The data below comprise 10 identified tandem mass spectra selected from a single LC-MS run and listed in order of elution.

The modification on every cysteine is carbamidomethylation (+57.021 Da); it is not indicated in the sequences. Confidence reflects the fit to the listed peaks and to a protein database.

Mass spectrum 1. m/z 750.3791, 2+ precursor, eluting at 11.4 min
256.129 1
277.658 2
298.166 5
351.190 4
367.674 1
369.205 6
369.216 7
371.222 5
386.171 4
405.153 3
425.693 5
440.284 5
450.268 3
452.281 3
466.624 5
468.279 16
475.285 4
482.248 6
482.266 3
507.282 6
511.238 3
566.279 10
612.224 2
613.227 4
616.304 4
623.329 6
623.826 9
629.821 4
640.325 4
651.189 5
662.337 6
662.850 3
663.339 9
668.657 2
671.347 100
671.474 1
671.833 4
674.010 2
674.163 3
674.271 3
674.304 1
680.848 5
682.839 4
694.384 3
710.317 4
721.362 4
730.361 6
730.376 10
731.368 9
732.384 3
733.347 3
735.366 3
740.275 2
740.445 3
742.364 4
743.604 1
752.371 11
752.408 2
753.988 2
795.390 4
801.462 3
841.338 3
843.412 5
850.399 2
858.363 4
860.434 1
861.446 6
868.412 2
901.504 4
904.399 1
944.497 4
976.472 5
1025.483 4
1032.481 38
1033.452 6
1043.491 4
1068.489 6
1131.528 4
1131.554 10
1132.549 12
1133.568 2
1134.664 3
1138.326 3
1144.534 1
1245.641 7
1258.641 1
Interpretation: SAPIVGDQEQAEKK, firm, 99%
Explained intensity: 47%
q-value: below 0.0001
Order taken from the database: S1-A2, G6-D7, E9-Q10, A11-K14
Identified fragments:
mz,ion
671.347,y12++
1032.481,y9
468.279,b5
1132.549,y10 13C
566.279,y10++
1131.554,y10
369.216,b4
507.282,b6-H2O
662.337,y12-H2O++
440.284,a5
843.412,y7-NH3
475.285,y4
640.325,b7
1025.483,b10
450.268,b5-H2O
732.384,y6
256.129,b3
860.434,y7

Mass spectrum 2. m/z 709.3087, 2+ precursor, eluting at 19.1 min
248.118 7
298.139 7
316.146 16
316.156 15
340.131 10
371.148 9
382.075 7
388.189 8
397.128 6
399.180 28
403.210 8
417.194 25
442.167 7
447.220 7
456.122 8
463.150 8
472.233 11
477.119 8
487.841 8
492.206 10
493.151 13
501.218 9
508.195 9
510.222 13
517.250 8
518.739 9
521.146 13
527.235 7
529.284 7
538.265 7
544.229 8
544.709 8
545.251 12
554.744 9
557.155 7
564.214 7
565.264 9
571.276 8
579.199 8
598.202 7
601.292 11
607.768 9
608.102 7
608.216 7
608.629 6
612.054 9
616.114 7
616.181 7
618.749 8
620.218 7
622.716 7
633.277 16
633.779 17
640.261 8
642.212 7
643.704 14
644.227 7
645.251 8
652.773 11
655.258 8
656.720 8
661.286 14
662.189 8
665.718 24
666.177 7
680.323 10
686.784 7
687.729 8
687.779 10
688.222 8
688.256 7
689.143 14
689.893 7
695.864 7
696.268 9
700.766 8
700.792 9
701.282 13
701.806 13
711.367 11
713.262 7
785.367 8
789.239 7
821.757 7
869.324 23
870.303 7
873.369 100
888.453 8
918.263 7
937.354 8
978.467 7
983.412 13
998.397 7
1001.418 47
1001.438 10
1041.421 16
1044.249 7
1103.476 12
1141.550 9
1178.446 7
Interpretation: DSLTQPDEEPMR, good, 90%
Explained intensity: 25%
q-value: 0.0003
Order taken from the database: D1-L3, P6-D7, P10-R12
Identified fragments:
mz,ion
873.369,y7
399.180,b4-H2O
417.194,b4
316.146,b3
661.286,y5
983.412,y8-H2O
545.251,b5
1001.438,y8
492.206,y8-H2O++
501.218,y8++
700.792,precursor-NH3++
403.210,y3
998.397,b9-NH3
527.235,b5-H2O
298.139,b3-H2O

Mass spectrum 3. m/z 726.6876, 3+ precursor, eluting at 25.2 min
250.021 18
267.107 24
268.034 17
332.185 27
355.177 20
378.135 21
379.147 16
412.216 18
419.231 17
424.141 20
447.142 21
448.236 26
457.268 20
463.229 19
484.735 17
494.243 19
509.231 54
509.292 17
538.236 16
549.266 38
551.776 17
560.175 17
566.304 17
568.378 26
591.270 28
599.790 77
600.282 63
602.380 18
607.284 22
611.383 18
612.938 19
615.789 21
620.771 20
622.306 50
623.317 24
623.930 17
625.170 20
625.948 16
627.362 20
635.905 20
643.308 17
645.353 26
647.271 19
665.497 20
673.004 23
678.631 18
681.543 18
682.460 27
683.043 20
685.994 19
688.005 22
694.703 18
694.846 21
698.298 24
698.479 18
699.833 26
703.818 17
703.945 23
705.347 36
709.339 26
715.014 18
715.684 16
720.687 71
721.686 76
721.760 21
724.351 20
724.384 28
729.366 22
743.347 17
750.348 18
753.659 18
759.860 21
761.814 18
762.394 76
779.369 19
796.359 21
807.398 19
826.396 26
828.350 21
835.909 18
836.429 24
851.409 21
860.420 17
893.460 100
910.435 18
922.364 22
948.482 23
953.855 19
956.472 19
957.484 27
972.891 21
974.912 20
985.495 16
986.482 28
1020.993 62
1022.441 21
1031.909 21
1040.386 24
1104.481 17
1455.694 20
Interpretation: HEELITLGSPDSHTISEGQK, good, 90%
Explained intensity: 33%
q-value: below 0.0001
Order taken from the database: E3-L4, P10-D11, S12-H13, T14-E17, G18-K20
Identified fragments:
mz,ion
893.460,b8
599.790,y11++
762.394,y7
720.687,precursor-H2O+++
1020.993,y19++
509.231,b4
622.306,b5
705.347,b6-H2O
591.270,y11-NH3++
986.482,y9
332.185,y3
699.833,b13-H2O++
826.396,y16-H2O++
267.107,b2
836.429,b7
378.135,b3-H2O
1455.694,y14
956.472,y18++
750.348,b14-H2O++
643.308,y12++
484.735,y9-H2O++

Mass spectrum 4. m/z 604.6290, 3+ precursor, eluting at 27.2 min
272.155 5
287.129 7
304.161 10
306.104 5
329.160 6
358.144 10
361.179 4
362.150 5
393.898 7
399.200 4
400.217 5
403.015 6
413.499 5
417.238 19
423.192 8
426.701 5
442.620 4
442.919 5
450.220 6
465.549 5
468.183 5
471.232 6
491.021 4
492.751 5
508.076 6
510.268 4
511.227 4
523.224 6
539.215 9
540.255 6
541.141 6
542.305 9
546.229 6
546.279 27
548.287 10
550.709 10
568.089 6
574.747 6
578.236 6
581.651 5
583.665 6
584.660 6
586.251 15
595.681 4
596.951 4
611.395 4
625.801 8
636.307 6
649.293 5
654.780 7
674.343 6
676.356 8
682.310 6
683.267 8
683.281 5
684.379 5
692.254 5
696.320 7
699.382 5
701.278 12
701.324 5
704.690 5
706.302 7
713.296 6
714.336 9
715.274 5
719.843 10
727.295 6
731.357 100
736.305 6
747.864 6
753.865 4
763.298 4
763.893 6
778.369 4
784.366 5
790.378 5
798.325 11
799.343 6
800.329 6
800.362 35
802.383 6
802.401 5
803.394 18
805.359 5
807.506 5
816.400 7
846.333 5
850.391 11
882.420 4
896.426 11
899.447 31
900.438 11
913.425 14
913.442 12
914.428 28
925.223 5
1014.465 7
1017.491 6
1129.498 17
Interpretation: IVYGHLDDPAGQEIER, firm, 99%
Explained intensity: 38%
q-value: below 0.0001
Order taken from the database: I1-V2, Y3-L6, E15-R16
Identified fragments:
mz,ion
731.357,y6
800.362,y14++
899.447,y8
546.279,y4
417.238,y3
1129.498,y10
913.442,b8
304.161,y2
358.144,int YGH
714.336,y6-NH3
423.192,int GHLD
1014.465,y9
287.129,y2-NH3
471.232,int YGHL
329.160,y5-NH3++
674.343,y5
450.220,y8++
802.401,y7
400.217,y3-NH3
882.420,y8-NH3

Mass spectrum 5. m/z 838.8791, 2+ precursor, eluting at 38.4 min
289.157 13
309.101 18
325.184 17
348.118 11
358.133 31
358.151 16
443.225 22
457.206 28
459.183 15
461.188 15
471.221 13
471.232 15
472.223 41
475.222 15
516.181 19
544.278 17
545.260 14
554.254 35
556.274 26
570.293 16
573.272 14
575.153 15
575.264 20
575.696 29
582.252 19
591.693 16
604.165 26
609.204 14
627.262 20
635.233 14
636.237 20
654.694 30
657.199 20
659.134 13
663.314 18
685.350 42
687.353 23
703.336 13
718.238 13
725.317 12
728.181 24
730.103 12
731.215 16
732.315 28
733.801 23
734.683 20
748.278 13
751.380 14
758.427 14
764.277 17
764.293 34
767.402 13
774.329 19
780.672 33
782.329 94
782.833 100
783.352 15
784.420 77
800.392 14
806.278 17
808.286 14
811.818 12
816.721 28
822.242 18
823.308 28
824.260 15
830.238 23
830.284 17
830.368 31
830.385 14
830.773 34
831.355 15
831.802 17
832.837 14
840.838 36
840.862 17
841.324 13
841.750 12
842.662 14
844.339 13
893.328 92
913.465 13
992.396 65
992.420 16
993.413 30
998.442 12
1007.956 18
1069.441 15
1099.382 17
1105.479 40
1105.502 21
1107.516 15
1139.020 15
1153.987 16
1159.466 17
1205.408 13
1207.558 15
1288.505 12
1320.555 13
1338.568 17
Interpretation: LPMETLVEECGENR, firm, 99%
Explained intensity: 30%
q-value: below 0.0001
Order taken from the database: M3-E4, E9-C10, G11-E12, N13-R14
Identified fragments:
mz,ion
782.833,y13++ 13C
782.329,y13++
893.328,y7
784.420,b7
685.350,b6
554.254,b5-H2O
764.293,y6
830.368,precursor-NH3++
457.206,y4-H2O
733.801,y12++
1105.502,y9
992.420,y8
459.183,int PMET
475.222,y4
471.232,b4
913.465,b8
289.157,y2

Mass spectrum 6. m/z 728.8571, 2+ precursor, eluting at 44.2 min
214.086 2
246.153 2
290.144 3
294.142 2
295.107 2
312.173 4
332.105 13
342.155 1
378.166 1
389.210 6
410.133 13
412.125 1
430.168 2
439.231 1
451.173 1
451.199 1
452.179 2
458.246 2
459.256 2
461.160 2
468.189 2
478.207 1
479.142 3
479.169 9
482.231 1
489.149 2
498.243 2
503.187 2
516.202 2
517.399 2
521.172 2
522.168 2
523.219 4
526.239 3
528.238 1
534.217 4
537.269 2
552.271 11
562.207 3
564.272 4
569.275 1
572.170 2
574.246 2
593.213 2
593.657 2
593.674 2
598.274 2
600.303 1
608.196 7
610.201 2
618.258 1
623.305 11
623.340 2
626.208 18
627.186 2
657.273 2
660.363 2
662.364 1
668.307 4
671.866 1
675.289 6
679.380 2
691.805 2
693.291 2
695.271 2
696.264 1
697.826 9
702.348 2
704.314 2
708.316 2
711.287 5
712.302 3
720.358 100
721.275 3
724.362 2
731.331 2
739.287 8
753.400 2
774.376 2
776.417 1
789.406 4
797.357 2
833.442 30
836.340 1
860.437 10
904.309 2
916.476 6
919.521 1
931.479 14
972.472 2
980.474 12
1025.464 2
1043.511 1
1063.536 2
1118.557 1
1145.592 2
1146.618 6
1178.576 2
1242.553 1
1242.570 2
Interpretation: GPGGAWAAEVISDAR, good, 90%
Explained intensity: 34%
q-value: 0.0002
Order taken from the database: G1-G3, G4-W6, V10-D13, A14-R15
Identified fragments:
mz,ion
720.358,precursor-NH3++
931.479,y9
623.305,y12++
860.437,y8
789.406,y7
668.307,b8
526.239,b6
660.363,y6
246.153,y2
498.243,a6
797.357,b9
Probable second peptide in the scan: SEDFM[Oxidation]LPAYVDR/2 at m/z 729.82, with y2 290.144, b3 332.105, y3 389.210, y4 552.271, b5 626.208, b6 739.287, y7 833.442, b7 836.340, y8 980.474, y10 1242.570

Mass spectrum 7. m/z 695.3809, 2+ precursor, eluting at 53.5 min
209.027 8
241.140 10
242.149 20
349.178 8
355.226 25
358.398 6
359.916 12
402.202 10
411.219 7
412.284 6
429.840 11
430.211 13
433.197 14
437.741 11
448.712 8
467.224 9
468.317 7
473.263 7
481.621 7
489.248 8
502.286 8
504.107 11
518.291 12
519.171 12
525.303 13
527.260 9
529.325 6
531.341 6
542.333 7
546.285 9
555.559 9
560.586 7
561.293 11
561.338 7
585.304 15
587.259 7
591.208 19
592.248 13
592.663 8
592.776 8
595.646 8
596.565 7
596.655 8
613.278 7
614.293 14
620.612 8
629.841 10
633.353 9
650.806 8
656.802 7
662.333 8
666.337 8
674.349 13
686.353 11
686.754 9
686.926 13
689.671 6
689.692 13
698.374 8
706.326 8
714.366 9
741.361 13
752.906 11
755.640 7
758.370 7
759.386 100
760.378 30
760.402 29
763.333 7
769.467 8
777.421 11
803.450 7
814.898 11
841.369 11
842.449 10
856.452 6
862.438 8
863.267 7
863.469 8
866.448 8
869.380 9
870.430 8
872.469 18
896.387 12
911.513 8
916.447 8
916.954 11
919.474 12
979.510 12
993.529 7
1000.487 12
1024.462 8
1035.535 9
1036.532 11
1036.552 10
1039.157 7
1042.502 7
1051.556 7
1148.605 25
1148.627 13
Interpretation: LQLYLPTVATDR, good, 90%
Explained intensity: 22%
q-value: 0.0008
Order taken from the database: L1-Q2, V8-R12
Identified fragments:
mz,ion
759.386,y7
355.226,b3
242.149,b2
872.469,y8
1148.627,y10
518.291,b4
1036.532,y9 13C
561.293,y5
629.841,y11-H2O++
1035.535,y9
662.333,y6
911.513,b8-NH3

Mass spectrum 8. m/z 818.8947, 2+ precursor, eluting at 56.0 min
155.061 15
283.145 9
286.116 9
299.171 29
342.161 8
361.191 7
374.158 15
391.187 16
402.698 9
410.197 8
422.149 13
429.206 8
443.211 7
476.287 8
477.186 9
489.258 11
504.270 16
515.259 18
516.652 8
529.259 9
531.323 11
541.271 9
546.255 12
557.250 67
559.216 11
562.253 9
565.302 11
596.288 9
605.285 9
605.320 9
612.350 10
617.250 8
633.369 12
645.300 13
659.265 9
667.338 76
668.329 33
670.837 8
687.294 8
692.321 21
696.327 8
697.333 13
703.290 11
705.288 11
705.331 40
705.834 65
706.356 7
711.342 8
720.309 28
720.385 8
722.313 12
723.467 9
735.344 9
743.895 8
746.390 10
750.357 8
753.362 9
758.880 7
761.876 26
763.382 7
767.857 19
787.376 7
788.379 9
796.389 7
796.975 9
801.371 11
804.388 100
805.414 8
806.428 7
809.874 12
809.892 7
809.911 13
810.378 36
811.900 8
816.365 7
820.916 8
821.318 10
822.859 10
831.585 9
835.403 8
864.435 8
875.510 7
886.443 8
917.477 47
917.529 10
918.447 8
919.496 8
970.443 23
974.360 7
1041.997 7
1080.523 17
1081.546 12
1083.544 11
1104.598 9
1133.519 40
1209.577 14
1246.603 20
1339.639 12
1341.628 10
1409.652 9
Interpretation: NLAEEYLHYLSER, firm, 99%
Explained intensity: 55%
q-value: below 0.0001
Order taken from the database: S11-R13
Identified fragments:
mz,ion
804.388,y6
667.338,y5
557.250,b5
705.834,y11++ 13C
917.477,y7
705.331,y11++
1133.519,b9
810.378,precursor-NH3++
299.171,b3
720.309,b6
761.876,y12++
970.443,b8
692.321,a6
1246.603,b10
1080.523,y8
391.187,y3
504.270,y4
374.158,y3-NH3
1209.577,y9
422.149,int EEY
703.290,b6-NH3
596.288,y9-H2O++
753.362,y12-NH3++
605.285,y9++
402.698,y6++
529.259,a5
1409.652,y11
696.327,y11-H2O++
410.197,b4-H2O
809.892,precursor-H2O++
787.376,y6-NH3
816.365,b7-NH3
443.211,int LAEE

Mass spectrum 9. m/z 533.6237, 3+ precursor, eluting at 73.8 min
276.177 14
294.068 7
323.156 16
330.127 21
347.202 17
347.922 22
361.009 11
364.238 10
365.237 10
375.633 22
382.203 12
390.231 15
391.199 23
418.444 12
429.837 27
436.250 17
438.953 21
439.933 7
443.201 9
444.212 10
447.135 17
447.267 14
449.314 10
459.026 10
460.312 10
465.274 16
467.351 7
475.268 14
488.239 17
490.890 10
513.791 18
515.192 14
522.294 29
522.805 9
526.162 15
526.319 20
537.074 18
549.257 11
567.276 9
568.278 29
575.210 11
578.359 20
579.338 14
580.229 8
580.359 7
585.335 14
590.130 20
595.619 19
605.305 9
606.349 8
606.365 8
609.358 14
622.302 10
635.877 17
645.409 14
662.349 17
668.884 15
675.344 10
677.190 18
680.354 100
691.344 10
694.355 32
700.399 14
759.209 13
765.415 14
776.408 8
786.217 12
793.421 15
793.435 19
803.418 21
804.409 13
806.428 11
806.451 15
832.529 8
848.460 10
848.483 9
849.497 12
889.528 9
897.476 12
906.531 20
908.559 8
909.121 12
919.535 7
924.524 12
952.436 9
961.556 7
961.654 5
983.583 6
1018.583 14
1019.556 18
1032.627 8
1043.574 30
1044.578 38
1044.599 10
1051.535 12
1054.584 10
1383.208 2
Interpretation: AEELIHLIIGEFSK, good, 90%
Explained intensity: 25%
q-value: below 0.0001
Order taken from the database: A1-E3, G10-K14
Identified fragments:
mz,ion
680.354,y6
1044.578,y9 13C
1043.574,y9
522.294,y9++
330.127,b3
906.531,y8
793.435,y7
513.791,y9-NH3++
662.349,y6-H2O
806.451,b7
549.257,y5-H2O
675.344,b6-H2O
567.276,y5
1032.627,b9
776.408,y7-NH3
919.535,b8

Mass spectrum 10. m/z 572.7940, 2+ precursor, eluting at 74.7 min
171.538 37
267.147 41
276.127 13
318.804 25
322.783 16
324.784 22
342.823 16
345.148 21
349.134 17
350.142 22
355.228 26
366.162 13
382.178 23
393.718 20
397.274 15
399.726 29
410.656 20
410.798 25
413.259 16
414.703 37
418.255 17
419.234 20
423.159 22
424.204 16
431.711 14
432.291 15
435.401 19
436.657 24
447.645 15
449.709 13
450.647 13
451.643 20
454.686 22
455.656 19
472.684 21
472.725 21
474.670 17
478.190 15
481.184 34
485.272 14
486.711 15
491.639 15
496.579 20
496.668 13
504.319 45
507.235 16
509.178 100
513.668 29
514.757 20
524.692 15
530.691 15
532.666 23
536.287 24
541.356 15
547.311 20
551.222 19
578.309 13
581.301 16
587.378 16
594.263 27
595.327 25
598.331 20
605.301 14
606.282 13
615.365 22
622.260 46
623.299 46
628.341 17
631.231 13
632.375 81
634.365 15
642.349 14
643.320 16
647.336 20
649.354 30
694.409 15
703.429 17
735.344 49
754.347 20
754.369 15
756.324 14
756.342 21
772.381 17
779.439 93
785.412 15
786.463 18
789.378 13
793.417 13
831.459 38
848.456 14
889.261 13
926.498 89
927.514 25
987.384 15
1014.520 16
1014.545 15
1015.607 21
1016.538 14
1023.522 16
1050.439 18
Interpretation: MSFFQLLMK, good, 90%
Explained intensity: 11%
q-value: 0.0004
Order taken from the database: M1-F3, L7-K9
Identified fragments:
mz,ion
779.439,y6
632.375,y5
504.319,y4
615.365,y5-NH3
754.369,b6

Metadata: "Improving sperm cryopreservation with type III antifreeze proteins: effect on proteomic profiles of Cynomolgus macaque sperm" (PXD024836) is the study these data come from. The protease here was trypsin. Note that the instrument was timsTOF Pro.